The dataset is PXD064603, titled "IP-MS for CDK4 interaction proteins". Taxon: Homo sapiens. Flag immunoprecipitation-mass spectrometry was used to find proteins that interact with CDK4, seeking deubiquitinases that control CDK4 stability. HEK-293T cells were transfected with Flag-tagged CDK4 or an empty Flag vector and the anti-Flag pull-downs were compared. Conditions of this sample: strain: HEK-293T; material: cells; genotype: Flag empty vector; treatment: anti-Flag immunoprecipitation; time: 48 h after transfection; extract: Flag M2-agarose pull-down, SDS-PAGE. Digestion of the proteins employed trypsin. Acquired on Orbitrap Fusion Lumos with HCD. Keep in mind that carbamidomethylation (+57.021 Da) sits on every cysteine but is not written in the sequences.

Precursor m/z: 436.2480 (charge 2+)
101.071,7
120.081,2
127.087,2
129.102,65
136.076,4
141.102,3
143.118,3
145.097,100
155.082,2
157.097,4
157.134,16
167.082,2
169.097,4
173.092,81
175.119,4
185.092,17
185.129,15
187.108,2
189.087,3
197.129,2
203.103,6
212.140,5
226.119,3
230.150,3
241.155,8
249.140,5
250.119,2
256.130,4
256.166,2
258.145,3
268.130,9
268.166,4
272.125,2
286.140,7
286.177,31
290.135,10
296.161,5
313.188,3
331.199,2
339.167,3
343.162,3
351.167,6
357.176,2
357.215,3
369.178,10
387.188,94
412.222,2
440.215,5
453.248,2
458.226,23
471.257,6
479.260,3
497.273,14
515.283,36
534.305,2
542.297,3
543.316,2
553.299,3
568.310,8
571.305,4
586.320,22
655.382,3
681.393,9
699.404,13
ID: LTAAPPSSK 85% or anything else 15%
Chemical formula: C38H66N10O13; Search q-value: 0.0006; Species: Homo sapiens; Precursor neutral mass: 870.481 Da; Order taken from the database: L1-A3, P5-K9
What each peak is: 129.102 y1-H2O, 197.129 b2-H2O, 249.140 y5-H2O²⁺, 258.145 y5²⁺, 268.166 b3-H2O, 286.177 b3, 357.215 b4, 497.273 y5-H2O, 515.283 y5, 568.310 y6-H2O, 586.320 y6